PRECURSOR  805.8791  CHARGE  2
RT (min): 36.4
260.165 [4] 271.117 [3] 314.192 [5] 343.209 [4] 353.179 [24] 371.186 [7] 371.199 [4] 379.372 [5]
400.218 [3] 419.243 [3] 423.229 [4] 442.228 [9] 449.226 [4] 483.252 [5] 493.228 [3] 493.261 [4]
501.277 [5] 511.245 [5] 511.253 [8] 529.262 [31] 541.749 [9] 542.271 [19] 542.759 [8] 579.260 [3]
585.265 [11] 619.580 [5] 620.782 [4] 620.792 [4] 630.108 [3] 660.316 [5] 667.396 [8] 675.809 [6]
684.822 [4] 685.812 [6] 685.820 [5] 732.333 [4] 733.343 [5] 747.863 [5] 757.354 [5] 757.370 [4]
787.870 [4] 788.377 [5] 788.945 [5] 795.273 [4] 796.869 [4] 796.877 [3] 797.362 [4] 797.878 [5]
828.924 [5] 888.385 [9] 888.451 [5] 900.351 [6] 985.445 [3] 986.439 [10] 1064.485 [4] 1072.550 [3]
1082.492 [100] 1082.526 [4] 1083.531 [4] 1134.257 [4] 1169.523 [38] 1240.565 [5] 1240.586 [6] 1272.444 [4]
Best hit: ELQASPPDLY[+79.9663]IER - 99%
PTMs: phosphorylation on Y10; Explained intensity: 56%; Backbone bonds with an ion: 6 of 12; Protein's organism: Homo sapiens; Precursor neutral mass: 1609.744 Da
Identified fragments: 888.385 y6; 985.445 y7; 493.228 y7(2+); 1082.492 y8; 541.749 y8(2+); 1169.523 y9; 585.265 y9(2+); 1240.565 y10; 620.782 y10(2+); 684.822 y11(2+); 371.186 b3; 442.228 b4; 529.262 b5; 400.218 y3-NH3; 1064.485 y8-H2O; 675.809 y11-H2O(2+); 353.179 b3-H2O; 511.253 b5-H2O; 796.869 precursor-H2O(2+); 797.362 precursor-NH3(2+)

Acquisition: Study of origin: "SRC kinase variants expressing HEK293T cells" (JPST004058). The sample under study is from Homo sapiens. Recorded for this sample: strain: HEK293T; material: cell lysate; extract: TiO2 phosphopeptide enrichment. Cleavage enzyme: trypsin.